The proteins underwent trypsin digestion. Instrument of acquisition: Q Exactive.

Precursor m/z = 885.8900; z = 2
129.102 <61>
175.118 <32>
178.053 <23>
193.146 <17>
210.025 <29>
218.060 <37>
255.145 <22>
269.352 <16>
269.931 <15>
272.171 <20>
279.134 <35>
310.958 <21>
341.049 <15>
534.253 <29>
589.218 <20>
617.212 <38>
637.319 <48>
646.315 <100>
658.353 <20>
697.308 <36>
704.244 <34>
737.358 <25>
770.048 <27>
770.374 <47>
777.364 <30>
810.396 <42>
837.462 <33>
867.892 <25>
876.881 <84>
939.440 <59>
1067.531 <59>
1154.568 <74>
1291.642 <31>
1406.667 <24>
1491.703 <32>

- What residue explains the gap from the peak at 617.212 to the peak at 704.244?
  For a gap of 87.032, the match is serine (S), with residue mass 87.032.

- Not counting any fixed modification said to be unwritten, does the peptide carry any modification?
  Yes, record carbamidomethylation on C2.

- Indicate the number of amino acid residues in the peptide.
  Residues: 14.

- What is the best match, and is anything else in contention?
  GC[Carbamidomethyl]FDHSKELYMMPR, near certain

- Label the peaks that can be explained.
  [(175.118, "y1"), (218.060, "b2"), (255.145, "y2-NH3"), (272.171, "y2"), (534.253, "y4"), (589.218, "a5"), (617.212, "b5"), (637.319, "y10-H2O^2"), (646.315, "y10^2"), (697.308, "y5"), (704.244, "b6"), (777.364, "y12^2"), (810.396, "y6"), (876.881, "prec-H2O^2"), (939.440, "y7"), (1067.531, "y8"), (1154.568, "y9"), (1291.642, "y10"), (1406.667, "y11")]

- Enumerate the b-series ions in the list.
  b2, b5 and b6.

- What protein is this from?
  Surfeit locus protein 1 (SURF1, Q15526, Homo sapiens), residues 124 to 137.

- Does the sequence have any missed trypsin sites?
  Number missed: 1, directly after K7.

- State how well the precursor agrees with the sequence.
  theoretical_mz=885.8917; error=-1.9 ppm.